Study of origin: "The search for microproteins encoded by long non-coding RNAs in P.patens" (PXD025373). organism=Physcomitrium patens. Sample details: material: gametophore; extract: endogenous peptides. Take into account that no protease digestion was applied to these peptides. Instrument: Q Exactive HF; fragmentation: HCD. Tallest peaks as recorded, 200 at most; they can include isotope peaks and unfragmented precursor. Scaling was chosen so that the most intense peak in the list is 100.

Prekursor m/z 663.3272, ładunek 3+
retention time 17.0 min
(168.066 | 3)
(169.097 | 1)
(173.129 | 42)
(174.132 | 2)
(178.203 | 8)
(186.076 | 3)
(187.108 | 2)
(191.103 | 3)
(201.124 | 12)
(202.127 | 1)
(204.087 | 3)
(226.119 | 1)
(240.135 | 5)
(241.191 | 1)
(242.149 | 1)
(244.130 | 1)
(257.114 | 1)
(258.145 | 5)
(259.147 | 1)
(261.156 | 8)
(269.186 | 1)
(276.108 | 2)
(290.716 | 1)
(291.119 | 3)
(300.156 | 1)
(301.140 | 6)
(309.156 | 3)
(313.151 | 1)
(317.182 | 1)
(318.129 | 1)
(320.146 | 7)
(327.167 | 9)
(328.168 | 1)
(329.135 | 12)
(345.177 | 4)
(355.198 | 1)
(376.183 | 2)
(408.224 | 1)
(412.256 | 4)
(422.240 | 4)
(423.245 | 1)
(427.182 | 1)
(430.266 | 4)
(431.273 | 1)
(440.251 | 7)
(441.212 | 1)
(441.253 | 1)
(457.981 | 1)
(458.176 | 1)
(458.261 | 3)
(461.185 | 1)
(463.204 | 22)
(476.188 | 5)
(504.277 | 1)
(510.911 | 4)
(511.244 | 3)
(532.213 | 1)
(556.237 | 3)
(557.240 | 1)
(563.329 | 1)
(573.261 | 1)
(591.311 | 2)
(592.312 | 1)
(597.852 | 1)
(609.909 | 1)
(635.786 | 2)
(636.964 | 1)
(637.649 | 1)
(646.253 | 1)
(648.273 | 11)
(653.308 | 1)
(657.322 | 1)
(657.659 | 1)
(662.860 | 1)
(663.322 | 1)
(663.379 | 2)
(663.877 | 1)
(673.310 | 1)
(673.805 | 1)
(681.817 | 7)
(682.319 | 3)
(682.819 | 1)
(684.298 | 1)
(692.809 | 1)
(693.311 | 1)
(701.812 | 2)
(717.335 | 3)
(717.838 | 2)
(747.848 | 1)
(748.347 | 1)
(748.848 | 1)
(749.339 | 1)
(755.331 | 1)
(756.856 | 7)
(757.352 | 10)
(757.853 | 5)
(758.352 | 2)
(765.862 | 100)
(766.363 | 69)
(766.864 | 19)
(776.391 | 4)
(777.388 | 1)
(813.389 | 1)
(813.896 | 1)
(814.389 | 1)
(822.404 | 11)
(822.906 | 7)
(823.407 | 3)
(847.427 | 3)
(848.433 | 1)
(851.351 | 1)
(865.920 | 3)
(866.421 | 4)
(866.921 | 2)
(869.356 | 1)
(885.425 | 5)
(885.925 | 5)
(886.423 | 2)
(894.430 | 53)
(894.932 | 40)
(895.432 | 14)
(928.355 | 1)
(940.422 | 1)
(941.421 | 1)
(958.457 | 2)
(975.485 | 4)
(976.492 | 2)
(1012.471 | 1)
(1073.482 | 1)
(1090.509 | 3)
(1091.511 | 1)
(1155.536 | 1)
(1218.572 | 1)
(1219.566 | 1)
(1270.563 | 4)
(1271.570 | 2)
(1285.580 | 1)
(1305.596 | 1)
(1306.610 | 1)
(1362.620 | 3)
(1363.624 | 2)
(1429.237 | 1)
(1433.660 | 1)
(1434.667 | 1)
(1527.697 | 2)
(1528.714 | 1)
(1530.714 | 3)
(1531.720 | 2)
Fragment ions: 169.097 = internal PA | 173.129 = a2 | 174.132 = a2 13C | 201.124 = b2 | 202.127 = b2 13C | 226.119 = internal PAG | 240.135 = b3-H2O | 244.130 = y2-NH3 | 258.145 = b3 | 259.147 = b3 13C | 261.156 = y2 | 313.151 = internal PAGS | 317.182 = a4 | 327.167 = b4-H2O | 328.168 = b4-H2O 13C | 345.177 = b4 | 355.198 = internal GSLP | 376.183 = y3 | 430.266 = a5 | 431.273 = a5 13C | 440.251 = b5-H2O | 441.212 = internal PAGSQ | 441.253 = b5-H2O 13C | 458.261 = b5 | 504.277 = y4 | 556.237 = internal PAGSQD | 557.240 = internal PAGSQD 13C | 591.311 = y5 | 592.312 = y5 13C | 653.308 = y12²⁺ | 657.322 = precursor-H2O³⁺ | 657.659 = precursor-H2O³⁺ 13C | 673.310 = y13-NH3²⁺ | 673.805 = y13-NH3²⁺ 13C | 681.817 = y13²⁺ | 682.319 = y13²⁺ 13C | 682.819 = y13²⁺ 13C2 | 717.335 = y14²⁺ | 717.838 = y14²⁺ 13C | 756.856 = y15-H2O²⁺ | 757.352 = y15-NH3²⁺ | 757.853 = y15-NH3²⁺ 13C | 758.352 = y15-NH3²⁺ 13C2 | 765.862 = y15²⁺ | 766.363 = y15²⁺ 13C | 766.864 = y15²⁺ 13C2 | 776.391 = y7 | 777.388 = y7 13C | 813.896 = y16-NH3²⁺ | 822.404 = y16²⁺ | 822.906 = y16²⁺ 13C | 823.407 = y16²⁺ 13C2 | 847.427 = y8 | 848.433 = y8 13C | 865.920 = y17²⁺ | 866.421 = y17²⁺ 13C | 866.921 = y17²⁺ 13C2 | 885.425 = y18-H2O²⁺ | 885.925 = y18-H2O²⁺ 13C | 886.423 = y18-H2O²⁺ 13C2 | 894.430 = y18²⁺ | 894.932 = y18²⁺ 13C | 895.432 = y18²⁺ 13C2 | 958.457 = y9-NH3 | 975.485 = y9 | 976.492 = y9 13C | 1073.482 = y10-NH3 | 1090.509 = y10 | 1091.511 = y10 13C | 1218.572 = y11 | 1219.566 = y11 13C | 1305.596 = y12 | 1306.610 = y12 13C | 1362.620 = y13 | 1363.624 = y13 13C | 1433.660 = y14 | 1434.667 = y14 13C | 1530.714 = y15 | 1531.720 = y15 13C
Proposed sequence: SIGSLPAGSQDQAGQSKDNK
Estimated confidence: 99%
Mods: none | Calculated monoisotopic mass: 1986.9607 Da | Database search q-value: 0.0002 | Species: Physcomitrium patens | Precursor neutral mass: 1986.960 Da | Order taken from the database: S1-I2, G14-Q15, N19-K20